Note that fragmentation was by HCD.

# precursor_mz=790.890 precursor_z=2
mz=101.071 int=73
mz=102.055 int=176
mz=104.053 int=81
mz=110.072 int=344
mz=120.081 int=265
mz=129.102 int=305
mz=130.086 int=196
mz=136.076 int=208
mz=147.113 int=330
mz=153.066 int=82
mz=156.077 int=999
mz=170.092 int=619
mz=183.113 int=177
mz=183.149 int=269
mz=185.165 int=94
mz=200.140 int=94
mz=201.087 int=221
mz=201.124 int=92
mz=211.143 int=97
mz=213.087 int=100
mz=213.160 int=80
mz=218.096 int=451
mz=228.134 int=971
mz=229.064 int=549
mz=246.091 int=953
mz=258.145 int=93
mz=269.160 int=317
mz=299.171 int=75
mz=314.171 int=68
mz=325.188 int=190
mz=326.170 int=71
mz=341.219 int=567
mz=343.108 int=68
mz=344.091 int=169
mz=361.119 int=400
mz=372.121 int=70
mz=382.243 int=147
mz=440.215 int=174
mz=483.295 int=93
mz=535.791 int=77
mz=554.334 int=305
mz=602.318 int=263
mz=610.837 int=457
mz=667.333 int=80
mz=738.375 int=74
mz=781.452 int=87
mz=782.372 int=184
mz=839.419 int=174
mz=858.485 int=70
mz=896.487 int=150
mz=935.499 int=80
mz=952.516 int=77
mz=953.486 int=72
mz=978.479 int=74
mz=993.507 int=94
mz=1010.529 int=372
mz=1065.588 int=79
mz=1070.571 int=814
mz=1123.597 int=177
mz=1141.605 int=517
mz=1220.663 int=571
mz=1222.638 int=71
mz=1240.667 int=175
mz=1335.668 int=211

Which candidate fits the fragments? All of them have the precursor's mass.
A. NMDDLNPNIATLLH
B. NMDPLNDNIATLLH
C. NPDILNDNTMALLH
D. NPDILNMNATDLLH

The answer is B. Matches (b and y ions) = 11 for A, 14 for B, 6 for C and 5 for D.

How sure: very high, 99%
Ion assignments:
* 156.077 = y1
* 269.160 = y2
* 382.243 = y3
* 483.295 = y4
* 554.334 = y5
* 781.452 = y7
* 896.487 = y8
* 1010.529 = y9
* 1123.597 = y10
* 1220.663 = y11
* 610.837 = y11^2
* 1335.668 = y12
* 246.091 = b2
* 361.119 = b3
* 993.507 = y9-17
* 602.318 = y11-17^2
* 229.064 = b2-17
* 343.108 = b3-18
* 344.091 = b3-17
* 218.096 = a2
* 782.372 = p-17^2
* 183.149 = int. PL-28
* 200.140 = int. LN-28
* 211.143 = int. PL
* 213.087 = int. DP
* 228.134 = int. LN
* 299.171 = int. NIA
* 325.188 = int. PLN
* 326.170 = int. DPL
* 440.215 = int. DPLN
* 104.053 = immonium M
* 110.072 = immonium H